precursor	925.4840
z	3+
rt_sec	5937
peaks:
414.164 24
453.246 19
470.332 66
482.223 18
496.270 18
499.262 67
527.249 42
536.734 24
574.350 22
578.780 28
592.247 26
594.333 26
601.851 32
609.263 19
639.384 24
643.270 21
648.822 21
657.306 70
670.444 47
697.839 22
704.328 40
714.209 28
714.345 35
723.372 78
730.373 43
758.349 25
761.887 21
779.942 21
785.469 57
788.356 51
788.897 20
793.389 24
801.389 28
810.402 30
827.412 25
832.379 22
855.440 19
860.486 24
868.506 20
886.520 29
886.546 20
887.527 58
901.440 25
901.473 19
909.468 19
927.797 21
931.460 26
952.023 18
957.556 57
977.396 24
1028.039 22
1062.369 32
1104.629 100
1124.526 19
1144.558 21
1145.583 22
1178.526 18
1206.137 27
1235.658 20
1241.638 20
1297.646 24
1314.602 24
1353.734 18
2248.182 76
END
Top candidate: ISYYPVSPNYEILMFATDVTPIIK
Match confidence: 90%
Mods: none
Chemical formula: C132H200N26O37S
Calculated monoisotopic mass: 2773.4288 Da
Mass error: +0.5 ppm
Neutral mass: 2773.430 Da
Ion assignments: 414.164 = int. SYY, 470.332 = y_4, 527.249 = b_4, 670.444 = y_6, 723.372 = b_6, 730.373 = int. PNYEIL, 785.469 = y_7, 810.402 = b_7, 868.506 = y_8-H2O, 886.520 = y_8, 957.556 = y_9, 1104.629 = y_10, 1206.137 = y_21^2, 1235.658 = y_11, 2248.182 = y_20

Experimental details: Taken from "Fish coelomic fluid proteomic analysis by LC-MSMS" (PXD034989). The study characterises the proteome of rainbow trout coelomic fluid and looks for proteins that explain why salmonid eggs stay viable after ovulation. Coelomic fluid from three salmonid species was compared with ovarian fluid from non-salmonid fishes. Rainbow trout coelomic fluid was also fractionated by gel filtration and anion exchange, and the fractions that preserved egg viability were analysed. Protease for the digest: trypsin. Instrument: timsTOF Pro.